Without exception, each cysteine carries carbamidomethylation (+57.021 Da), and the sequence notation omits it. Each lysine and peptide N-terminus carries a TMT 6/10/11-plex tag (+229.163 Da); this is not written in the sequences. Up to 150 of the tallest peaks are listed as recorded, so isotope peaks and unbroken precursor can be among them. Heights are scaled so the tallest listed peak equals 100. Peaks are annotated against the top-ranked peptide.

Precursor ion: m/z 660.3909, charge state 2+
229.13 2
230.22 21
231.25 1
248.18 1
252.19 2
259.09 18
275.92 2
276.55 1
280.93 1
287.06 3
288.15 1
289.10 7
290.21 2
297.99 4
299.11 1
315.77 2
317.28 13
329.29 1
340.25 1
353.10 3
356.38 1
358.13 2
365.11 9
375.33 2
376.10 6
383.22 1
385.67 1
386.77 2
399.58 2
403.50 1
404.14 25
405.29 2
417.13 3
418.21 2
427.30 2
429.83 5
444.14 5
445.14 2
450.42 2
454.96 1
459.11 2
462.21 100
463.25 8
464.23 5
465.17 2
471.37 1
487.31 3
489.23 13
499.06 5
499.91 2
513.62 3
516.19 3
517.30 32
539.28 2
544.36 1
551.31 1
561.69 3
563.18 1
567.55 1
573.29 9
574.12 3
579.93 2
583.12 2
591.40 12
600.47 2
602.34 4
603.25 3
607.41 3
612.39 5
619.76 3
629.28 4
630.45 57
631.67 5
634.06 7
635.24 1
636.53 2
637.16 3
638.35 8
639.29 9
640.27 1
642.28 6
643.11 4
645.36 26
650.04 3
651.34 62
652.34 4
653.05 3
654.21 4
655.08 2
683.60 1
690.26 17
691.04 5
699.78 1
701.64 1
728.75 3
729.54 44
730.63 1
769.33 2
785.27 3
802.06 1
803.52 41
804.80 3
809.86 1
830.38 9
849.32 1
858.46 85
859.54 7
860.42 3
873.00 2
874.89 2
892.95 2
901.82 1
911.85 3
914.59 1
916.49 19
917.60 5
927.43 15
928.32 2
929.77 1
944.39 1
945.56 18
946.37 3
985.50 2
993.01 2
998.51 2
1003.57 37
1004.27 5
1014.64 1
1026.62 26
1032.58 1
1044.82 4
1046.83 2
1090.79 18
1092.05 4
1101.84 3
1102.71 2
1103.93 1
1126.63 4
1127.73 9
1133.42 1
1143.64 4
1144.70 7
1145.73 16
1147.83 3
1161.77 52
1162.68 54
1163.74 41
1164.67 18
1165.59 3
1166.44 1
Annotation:
- y3 +VTR, 375.33
- y4 +S, 462.21
- y5 +E, 591.40
- y6 +V, 690.26
- y7 +L, 803.52
- y8 +I, 916.49
- y9 +S, 1003.57
- b1 +S, 317.28
- b2 +S, 404.14
- b3 +I, 517.30
- b4 +L, 630.45
- b5 +V, 729.54
- b6 +E, 858.46
- b7 +S, 945.56
- b9 +VT, 1145.73
- y2-NH3, 259.09
- y5-H2O, 573.29
- b4-H2O, 612.39
- b7-H2O, 927.43
- b8-H2O, 1026.62
- b9-H2O, 1127.73
- a3, 489.23
- a4, 602.34
- precursor-H2O++, 651.34
- b2 M+1, 405.29
- y4 M+1, 463.25
- y5-H2O M+1, 574.12
- b5 M+1, 730.63
- b6 M+1, 859.54
- b7-H2O M+1, 928.32
- b7 M+1, 946.37
Candidates, best first:
1. SSILVESVTR 99%
Modifications: only the fixed ones; Elemental formula: C54[13C]4H103N14[15N]O19; Matched intensity: 57%; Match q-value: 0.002; Protein: Filamin-B (FLNB, O75369); Protein's organism: Homo sapiens; Measured neutral mass: 1318.767 Da; Peptide ends: one end was not made by the enzyme; Order not fixed by the main ion series: V8-T9

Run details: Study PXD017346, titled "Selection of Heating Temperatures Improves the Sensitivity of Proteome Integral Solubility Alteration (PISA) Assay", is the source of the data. Sample organism: Homo sapiens. Protein digestion was performed with trypsin. Instrument used: Orbitrap Fusion. Fragmentation used: CID. Fragment tolerance: 0.5 m/z.